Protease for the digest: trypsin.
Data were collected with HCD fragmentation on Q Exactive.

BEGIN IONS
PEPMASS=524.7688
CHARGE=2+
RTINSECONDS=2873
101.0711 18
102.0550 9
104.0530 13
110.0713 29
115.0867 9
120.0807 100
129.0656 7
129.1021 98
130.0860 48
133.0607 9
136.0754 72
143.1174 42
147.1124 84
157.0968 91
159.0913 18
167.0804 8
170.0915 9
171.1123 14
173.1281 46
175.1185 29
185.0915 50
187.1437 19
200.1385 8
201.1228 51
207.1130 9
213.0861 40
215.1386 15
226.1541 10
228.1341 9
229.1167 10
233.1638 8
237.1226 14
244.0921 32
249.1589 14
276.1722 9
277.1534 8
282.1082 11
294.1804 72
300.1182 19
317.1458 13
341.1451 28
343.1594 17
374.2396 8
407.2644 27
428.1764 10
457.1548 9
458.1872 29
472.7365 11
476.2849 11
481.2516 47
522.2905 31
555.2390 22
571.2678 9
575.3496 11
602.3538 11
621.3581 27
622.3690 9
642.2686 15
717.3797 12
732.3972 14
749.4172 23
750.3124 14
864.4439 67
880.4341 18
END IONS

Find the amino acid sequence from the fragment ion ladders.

Given a precursor m/z of 524.7688 and a charge of 2+, the neutral mass equals 1047.523 Da.

Take water plus a proton (19.018) as the start and read the y series from the C-terminus:
y1 147.1124: +128.0946 = K
y2 294.1804: +147.0680 = F
y3 407.2644: +113.0840 = L/I
y4 522.2905: +115.0261 = D
y5 621.3581: +99.0676 = V
y6 749.4172: +128.0591 = Q
y7 864.4439: +115.0267 = D
MH+ - last y ion: 184.09 = a gap (could be P + S, in either order)

b series, N-terminal residue first, counted from a proton (1.007):
b2 185.0915: +184.0842 = a gap (could be P + S, in either order)
b3 300.1182: +115.0267 = D
b4 428.1764: +128.0582 = Q
b6 642.2686: +214.0922 = a gap (could be D + V, in either order)
From the last b ion to the whole peptide (MH+, less water): 388.25 = an open gap

Putting the steps together: (184.0842 Da)DQVDLFK. This is not a full sequence. Mass does not tell L from I, so L stands for either.

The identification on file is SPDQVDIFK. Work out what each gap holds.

184.0842: SP, 184.085 by calculation
Whole peptide: calculated 1047.524 Da, measured 1047.523.

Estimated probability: 0.99
Explained peaks:
- 147.1124: y1
- 294.1804: y2
- 407.2644: y3
- 522.2905: y4
- 621.3581: y5
- 749.4172: y6
- 864.4439: y7
- 481.2516: y8++
- 185.0915: b2
- 300.1182: b3
- 428.1764: b4
- 642.2686: b6
- 129.1021: y1-H2O
- 130.0860: y1-NH3
- 276.1722: y2-H2O
- 277.1534: y2-NH3
- 732.3972: y6-NH3
- 472.7365: y8-NH3++
- 167.0804: b2-H2O
- 282.1082: b3-H2O
- 157.0968: a2
- 200.1385: int QV-CO
- 201.1228: int DI-CO
- 213.0861: int PD
- 228.1341: int QV
- 229.1167: int DI
- 244.0921: int DQ
- 341.1451: int PDQ
- 343.1594: int DQV
- 458.1872: int DQVD
- 555.2390: int PDQVD
- 101.0711: imm(Q)
- 120.0807: imm(F)